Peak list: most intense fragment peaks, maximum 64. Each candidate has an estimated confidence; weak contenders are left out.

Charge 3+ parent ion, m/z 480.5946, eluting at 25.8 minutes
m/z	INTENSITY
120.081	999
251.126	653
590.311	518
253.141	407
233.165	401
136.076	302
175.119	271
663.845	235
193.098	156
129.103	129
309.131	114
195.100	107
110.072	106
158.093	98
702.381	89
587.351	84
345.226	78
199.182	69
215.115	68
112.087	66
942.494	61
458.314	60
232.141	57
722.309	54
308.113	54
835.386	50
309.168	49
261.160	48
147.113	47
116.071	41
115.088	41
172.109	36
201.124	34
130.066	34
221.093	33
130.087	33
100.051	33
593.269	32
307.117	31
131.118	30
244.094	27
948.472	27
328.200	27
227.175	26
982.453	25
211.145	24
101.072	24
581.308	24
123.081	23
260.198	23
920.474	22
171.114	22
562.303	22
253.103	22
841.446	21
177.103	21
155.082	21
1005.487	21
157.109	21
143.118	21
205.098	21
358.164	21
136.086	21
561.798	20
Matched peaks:
| m/z | ion |
|---|---|
| 175.119 | y1 +R |
| 232.141 | y2 +G |
| 345.226 | y3 +L |
| 458.314 | y4 +L |
| 587.351 | y5 +E |
| 702.381 | y6 +D |
| 561.798 | y9(2+) +YTR |
| 590.311 | y10(2+) +G |
| 663.845 | y11(2+) +F |
| 261.160 | b2 +LF |
| 982.453 | b8 |
| 157.109 | y1-H2O |
| 158.093 | y1-NH3 |
| 215.115 | y2-NH3 |
| 328.200 | y3-NH3 |
| 841.446 | y7-NH3 |
| 942.494 | y8-NH3 |
| 581.308 | y10-H2O(2+) |
| 233.165 | a2 |
| 143.118 | internal LG-CO |
| 171.114 | internal LG |
| 177.103 | internal FG-CO |
| 193.098 | internal GY-CO |
| 199.182 | internal LL-CO |
| 205.098 | internal FG |
| 221.093 | internal GY |
| 227.175 | internal LL |
| 358.164 | internal DEL |
| 112.087 | Imm-R-NH3 |
| 120.081 | Imm-F |
| 136.076 | Imm-Y |
| 562.303 | y9(2+) M+1 |
Candidate: LFGYTRDELLGR
Assignment confidence: very high, 99%
Runners-up: none in contention
Calculated monoisotopic mass: 1438.7569 Da; Share of listed intensity explained: 63%; Cleavages seen: 9 of 11; Neutral mass: 1438.762 Da; Stretches of unproven order: Y4-R6

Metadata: organism=Nitrospira moscoviensis. Recorded for this sample: strain: M-1; genome: NZ_CP011801.1; material: cells; medium: NOB mineral salts medium with nitrite; setting: membrane bioreactor, steady state; extract: membrane protein fraction (DDM solubilised). The proteins were cleaved with trypsin. Instrument = Q Exactive.